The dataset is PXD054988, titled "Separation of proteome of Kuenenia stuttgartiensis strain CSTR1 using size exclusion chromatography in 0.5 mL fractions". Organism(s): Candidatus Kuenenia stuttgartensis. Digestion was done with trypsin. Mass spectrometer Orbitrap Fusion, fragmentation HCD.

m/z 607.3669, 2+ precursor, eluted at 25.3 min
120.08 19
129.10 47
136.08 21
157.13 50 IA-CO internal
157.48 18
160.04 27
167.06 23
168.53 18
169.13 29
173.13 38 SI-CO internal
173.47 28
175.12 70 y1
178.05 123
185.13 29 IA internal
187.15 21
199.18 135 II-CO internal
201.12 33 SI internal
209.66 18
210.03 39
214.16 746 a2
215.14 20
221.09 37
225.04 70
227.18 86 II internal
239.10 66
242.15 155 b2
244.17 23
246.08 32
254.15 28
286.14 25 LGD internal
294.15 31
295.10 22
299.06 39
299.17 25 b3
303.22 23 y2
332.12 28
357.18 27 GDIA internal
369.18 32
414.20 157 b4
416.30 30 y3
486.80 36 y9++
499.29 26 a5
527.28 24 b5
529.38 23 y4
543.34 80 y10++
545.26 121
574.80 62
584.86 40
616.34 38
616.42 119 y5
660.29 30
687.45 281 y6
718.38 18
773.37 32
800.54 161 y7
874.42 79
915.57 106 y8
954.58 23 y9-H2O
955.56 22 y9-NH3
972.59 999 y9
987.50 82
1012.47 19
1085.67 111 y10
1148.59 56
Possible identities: {"(+57.02)-ALGDIASIIKR": 0.70}
Neutral mass: 1212.719 Da